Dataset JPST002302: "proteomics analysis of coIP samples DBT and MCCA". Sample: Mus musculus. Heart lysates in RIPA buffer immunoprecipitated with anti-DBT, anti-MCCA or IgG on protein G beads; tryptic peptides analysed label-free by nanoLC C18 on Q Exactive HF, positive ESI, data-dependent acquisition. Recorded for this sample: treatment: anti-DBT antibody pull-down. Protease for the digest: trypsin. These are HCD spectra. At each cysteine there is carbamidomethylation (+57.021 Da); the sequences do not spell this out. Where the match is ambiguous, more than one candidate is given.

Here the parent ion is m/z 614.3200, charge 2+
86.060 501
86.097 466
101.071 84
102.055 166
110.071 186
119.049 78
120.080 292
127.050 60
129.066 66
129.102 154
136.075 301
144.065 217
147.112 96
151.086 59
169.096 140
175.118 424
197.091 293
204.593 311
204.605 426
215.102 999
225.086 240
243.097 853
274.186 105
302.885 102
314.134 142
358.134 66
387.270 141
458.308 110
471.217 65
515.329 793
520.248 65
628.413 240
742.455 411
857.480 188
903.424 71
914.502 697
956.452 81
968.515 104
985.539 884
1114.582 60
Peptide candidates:
* [Acetyl]-AEAGDNLGALVR (85%)
PTMs: acetylation on the N-terminus; Matched intensity: 72%; Backbone bonds with an ion: 11 of 11; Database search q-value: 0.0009; Taxon: Mus musculus
Assignments: a1 = 86.060; imm(L/I) = 86.097; internal-AG-CO = 101.071; imm(E) = 102.055; internal-AG = 129.066; y1 = 175.118; a2 = 215.102; b2-H2O = 225.086; b2 = 243.097; y2 = 274.186; b3 = 314.134; internal-AGDN = 358.134; y3 = 387.270; y4 = 458.308; y5 = 515.329; y6 = 628.413; y7 = 742.455; y8 = 857.480; y9 = 914.502; y10-NH3 = 968.515; y10 = 985.539; y11 = 1114.582